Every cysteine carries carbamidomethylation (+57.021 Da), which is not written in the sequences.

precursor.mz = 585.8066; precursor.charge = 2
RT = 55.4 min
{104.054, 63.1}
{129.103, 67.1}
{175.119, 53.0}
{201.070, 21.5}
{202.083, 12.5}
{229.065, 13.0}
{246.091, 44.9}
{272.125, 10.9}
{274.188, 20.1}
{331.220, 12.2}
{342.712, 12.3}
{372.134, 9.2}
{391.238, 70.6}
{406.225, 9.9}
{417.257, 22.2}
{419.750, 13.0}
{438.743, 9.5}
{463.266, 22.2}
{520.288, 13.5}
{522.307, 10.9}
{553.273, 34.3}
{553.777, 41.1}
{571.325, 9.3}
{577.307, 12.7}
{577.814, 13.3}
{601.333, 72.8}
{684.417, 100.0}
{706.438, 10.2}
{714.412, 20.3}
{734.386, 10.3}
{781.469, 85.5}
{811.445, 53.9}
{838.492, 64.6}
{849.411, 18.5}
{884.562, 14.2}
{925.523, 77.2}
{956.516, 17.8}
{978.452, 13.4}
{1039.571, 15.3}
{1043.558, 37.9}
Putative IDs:
- MNSGPPGLGGKR, near certain
Elemental formula: C48H83N17O15S; Mass error: +1.0 ppm; Intensity explained: 56%; Cleavages seen: 7 of 11; Source protein: Ribosome biogenesis regulatory protein homolog (RRS1, Q15050); Location: 342-353; Observed mass: 1169.599 Da
Assigned peaks:
m/z 684.417: y7
m/z 781.469: y8
m/z 925.523: y10
m/z 391.238: y8²⁺
m/z 838.492: y9
m/z 104.054: imm(M)
m/z 175.119: y1
m/z 246.091: b2
m/z 417.257: y4
m/z 463.266: y10²⁺
m/z 1039.571: y11
m/z 520.288: y11²⁺
m/z 229.065: b2-NH3
m/z 419.750: y9²⁺
m/z 202.083: internal NS
m/z 342.712: y7²⁺
m/z 372.134: b4-H2O

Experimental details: Organism: Homo sapiens. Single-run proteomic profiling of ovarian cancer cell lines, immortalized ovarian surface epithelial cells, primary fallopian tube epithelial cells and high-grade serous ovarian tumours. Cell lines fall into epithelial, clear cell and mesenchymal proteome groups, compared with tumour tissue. Digestion of the proteins employed trypsin. These are HCD spectra.